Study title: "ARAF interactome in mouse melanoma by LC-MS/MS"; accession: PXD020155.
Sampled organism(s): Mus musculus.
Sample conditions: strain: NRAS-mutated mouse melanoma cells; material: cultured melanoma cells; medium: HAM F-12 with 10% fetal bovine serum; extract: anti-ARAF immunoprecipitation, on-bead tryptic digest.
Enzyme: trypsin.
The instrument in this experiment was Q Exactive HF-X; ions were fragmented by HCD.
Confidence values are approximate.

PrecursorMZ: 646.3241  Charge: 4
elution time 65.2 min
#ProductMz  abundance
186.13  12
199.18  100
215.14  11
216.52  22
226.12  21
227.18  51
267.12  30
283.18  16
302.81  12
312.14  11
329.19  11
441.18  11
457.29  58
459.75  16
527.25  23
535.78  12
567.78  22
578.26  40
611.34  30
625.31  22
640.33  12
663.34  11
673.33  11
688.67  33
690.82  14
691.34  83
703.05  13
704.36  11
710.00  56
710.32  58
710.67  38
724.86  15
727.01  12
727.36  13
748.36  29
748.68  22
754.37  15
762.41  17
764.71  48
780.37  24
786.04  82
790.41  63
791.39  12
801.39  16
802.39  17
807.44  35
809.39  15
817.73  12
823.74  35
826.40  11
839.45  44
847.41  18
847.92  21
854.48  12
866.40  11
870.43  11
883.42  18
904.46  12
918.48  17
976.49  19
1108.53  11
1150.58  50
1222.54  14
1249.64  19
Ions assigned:
199.18: a2
227.18: b2
283.18: int KPG
457.29: y4
459.75: y8(2+)
535.78: y10-CH4SO(2+)
567.78: y10(2+)
625.31: y11(2+)
690.82: y12(2+)
710.00: y17(3+)
724.86: b11(2+)
748.36: y18(3+)
786.04: y19(3+)
823.74: y20(3+)
918.48: y8
Sequence: ILIDIREYWMDSEGEM(+15.99)KPGRK
Probability correct: 90%
Calculated mass: 2581.2669 Da
Share of listed intensity explained: 33%
Source protein: Activated RNA polymerase II transcriptional coactivator p15 (Sub1, P11031)
Location: 81-101
Order taken from the database: I5-W9, S12-E13, G14-K17, P18-K21